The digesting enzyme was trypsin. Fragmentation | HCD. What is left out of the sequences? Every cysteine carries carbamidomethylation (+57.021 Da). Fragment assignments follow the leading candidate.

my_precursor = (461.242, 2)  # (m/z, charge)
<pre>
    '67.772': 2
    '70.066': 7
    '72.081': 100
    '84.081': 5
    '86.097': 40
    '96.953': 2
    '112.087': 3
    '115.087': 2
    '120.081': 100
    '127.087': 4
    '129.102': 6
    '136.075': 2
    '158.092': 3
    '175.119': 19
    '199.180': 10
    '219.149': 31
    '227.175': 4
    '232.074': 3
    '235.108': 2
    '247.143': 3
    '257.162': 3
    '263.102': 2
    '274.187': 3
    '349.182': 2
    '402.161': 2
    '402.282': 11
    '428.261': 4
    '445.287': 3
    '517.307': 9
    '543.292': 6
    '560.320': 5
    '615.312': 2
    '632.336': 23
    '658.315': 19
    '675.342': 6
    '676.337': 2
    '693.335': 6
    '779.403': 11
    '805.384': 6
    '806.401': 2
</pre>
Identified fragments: 175.119 y1; 274.187 y2; 445.287 y3; 560.320 y4; 675.342 y5; 247.143 b2; 158.092 y1-NH3; 257.162 y2-NH3; 428.261 y3-NH3; 543.292 y4-NH3; 658.315 y5-NH3; 805.384 y6-NH3; 219.149 a2; 235.108 int. FD-CO; 263.102 int. FD; 402.161 int. DDK(carb); 72.081 immonium V; 112.087 immonium R-NH3; 120.081 immonium F
Likeliest peptide: VFDDK(carb)VR
Match probability: 0.60
Could also be: (carb)-VFDDKVR (0.25)
The site of the modification is ambiguous.
Neutral mass: 920.469 Da